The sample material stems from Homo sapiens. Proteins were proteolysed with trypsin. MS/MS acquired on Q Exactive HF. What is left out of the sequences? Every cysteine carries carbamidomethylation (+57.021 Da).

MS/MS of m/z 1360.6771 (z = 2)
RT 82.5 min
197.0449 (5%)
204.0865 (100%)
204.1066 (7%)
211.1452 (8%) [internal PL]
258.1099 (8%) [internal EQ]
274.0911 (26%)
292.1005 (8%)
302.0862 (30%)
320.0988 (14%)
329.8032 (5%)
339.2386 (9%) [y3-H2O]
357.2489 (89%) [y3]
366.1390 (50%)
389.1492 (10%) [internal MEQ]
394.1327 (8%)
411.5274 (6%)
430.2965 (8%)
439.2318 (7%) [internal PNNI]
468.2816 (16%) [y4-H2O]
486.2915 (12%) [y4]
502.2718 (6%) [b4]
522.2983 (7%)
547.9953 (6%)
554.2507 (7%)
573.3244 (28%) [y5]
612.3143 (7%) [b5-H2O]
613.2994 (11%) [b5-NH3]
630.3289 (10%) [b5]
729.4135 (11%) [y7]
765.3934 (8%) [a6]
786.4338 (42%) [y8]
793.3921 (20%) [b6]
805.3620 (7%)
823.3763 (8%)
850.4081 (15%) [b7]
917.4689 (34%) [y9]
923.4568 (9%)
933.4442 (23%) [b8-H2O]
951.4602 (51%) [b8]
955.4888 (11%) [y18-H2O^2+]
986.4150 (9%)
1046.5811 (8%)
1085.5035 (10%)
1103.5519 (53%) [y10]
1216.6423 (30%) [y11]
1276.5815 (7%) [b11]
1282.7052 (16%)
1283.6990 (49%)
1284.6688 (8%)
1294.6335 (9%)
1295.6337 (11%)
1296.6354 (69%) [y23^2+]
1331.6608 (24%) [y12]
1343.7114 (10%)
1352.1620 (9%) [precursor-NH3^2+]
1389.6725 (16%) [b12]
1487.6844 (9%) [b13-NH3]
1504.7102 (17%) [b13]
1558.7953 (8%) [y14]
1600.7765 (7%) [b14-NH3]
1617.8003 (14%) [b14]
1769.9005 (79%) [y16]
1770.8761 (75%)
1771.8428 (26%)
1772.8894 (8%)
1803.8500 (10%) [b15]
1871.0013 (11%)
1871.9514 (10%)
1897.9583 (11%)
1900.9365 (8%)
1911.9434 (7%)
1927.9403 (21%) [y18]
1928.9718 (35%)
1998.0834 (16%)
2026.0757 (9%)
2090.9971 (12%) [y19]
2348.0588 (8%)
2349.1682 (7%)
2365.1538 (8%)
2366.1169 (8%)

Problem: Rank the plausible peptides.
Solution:
1) KLMEQYGTPNNIDIWMGGVSEPLK (near certain, 99%)

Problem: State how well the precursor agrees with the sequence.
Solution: From the calculated m/z, 1360.6748, an error of +1.7 ppm follows.

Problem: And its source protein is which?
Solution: Myeloperoxidase (MPO, P05164), residues 629 to 652.

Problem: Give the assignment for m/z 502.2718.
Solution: The m/z 502.2718 peak is b4, meaning the first 4 residues (KLME), charge 1+.